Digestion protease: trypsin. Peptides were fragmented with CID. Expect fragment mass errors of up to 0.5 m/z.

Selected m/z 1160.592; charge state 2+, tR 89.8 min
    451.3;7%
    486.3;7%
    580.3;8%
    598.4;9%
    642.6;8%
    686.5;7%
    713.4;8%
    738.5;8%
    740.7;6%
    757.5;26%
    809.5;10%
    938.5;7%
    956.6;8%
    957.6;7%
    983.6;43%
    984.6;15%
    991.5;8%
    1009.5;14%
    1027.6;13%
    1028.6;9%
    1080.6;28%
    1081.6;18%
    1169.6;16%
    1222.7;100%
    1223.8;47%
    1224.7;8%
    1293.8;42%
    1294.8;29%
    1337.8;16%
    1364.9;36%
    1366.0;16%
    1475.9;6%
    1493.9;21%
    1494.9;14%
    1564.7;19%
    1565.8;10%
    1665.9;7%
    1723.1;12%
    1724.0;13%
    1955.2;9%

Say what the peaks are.
486.3 y4, 686.5 y6 +TV, 757.5 y7 +A, 983.6 y9 +PE, 1222.7 y12 +APA, 1293.8 y13 +A, 1364.9 y14 +A, 1493.9 y15 +E, 1564.7 y16 +A, 1665.9 y17 +T, 1723.1 y18 +G, 598.4 b7, 956.6 b11, 1027.6 b12 +A, 1169.6 b14 +AA, 1337.8 b16 +PA, 740.7 y7-NH3, 1475.9 y15-H2O, 451.3 b6-H2O, 580.3 b7-H2O, 738.5 b9-H2O, 809.5 b10-H2O, 938.5 b11-H2O, 1009.5 b12-H2O, 1080.6 b13-H2O, 984.6 y9+i, 1028.6 b12+i, 1081.6 b13-H2O+i, 1223.8 y12+i, 1294.8 y13+i, 1366.0 y14+i, 1494.9 y15+i, 1565.8 y16+i, 1724.0 y18+i

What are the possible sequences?
PAGAATEGTAEAAAPAPEATVTPIR, near certain, 99%